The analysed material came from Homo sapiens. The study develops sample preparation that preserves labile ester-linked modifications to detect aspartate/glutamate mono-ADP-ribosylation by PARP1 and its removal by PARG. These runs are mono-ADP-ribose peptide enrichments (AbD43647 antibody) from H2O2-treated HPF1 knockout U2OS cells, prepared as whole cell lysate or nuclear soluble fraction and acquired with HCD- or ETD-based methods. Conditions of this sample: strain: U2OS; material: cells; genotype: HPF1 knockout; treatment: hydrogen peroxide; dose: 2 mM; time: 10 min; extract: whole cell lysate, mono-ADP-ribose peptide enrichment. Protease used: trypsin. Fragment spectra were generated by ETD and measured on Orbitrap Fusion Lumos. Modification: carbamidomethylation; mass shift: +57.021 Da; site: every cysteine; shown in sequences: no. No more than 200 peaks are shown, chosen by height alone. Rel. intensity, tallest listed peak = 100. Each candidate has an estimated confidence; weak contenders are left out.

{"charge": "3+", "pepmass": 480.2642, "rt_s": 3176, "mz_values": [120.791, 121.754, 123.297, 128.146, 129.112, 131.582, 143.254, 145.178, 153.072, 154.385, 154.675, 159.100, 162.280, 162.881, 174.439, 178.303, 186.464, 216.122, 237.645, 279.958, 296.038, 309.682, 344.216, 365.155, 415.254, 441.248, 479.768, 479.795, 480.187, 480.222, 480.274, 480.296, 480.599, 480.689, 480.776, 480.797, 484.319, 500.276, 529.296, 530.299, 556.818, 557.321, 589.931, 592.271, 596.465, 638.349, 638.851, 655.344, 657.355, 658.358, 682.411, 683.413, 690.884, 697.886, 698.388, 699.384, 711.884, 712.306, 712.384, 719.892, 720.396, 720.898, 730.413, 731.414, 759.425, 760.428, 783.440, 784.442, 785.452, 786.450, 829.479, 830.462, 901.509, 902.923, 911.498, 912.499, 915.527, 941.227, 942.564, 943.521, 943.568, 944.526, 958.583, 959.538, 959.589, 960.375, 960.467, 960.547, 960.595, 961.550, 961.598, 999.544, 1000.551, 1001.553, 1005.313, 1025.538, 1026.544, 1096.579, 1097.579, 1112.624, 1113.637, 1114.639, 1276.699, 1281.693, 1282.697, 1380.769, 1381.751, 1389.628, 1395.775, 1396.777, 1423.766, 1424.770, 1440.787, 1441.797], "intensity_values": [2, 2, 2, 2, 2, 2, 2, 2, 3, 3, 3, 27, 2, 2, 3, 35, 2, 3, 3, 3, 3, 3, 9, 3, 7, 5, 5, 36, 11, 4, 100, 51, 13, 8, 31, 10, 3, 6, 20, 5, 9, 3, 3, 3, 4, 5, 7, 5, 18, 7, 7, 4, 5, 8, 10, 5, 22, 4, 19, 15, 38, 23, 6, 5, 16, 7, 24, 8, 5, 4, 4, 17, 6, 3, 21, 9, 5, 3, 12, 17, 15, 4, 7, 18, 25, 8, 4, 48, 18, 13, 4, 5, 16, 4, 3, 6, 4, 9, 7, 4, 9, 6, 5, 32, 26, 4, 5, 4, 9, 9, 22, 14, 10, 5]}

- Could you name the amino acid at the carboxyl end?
  Arginine, written R.

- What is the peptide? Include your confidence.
  FYLDVKQNAKGR
Reliability: very strong, 99%
Next best: none close

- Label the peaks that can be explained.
  1281.693: c(11) | 159.100: z(1) | 1282.697: c(11) 13C | 783.440: c(6) | 911.498: c(7) | 529.296: z(5) | 657.355: z(6) | 1000.551: z(9)+H | 719.892: parent(2+) | 344.216: z(3) | 556.818: z(10)(2+) | 1113.637: z(10)+H | 912.499: c(7) 13C | 1096.579: c(9) | 784.442: c(6) 13C | 638.851: z(11)(2+) 13C | 1097.579: c(9) 13C | 415.254: z(4) | 658.358: z(6)+H | 1025.538: c(8) | 500.276: z(9)(2+) | 1114.639: z(10)+H 13C | 1276.699: z(11)+H | 999.544: z(9) | 530.299: z(5) 13C | 441.248: c(3) | 638.349: z(11)(2+) | 785.452: c(6) 13C2 | 655.344: c(5) | 1001.553: z(9)+H 13C | 786.450: c(6) 13C3 | 1112.624: z(10) | 1026.544: c(8) 13C | 216.122: z(2) | 557.321: z(10)(2+) 13C

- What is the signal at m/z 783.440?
  The ion at m/z 783.440 is c(6), corresponding to the first 6 residues (FYLDVK), charge 1+.

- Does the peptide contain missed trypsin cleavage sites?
  2; cleavage was missed after K6 and K10.

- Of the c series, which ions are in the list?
  c3, c5, c6, c7, c8, c9 and c11.